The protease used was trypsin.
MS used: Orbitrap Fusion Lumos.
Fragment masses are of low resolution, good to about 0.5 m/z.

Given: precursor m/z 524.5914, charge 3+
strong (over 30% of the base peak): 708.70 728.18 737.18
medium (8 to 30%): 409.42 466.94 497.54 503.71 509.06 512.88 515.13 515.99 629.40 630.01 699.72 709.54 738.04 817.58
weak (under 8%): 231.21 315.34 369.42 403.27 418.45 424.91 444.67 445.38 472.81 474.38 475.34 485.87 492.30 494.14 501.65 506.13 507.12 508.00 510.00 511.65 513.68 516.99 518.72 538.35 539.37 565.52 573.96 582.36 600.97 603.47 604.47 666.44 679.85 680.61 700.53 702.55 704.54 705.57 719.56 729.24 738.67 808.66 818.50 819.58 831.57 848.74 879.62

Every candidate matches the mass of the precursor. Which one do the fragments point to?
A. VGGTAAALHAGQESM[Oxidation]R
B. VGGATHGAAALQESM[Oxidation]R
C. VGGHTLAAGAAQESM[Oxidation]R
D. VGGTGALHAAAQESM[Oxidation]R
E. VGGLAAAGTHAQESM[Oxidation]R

(D)

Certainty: confident
Explained peaks: 737.18 y15(2+), 708.70 y14(2+), 728.18 y15-H2O(2+), 629.40 y12(2+), 817.58 b10-H2O, 409.42 y3, 699.72 b15(2+) or y14-H2O(2+), 509.06 y9(2+) or b12-H2O(2+), 818.50 b10-H2O+i, 565.52 y10(2+), 666.44 y5, 315.34 b4, 879.62 y8, 600.97 y11(2+)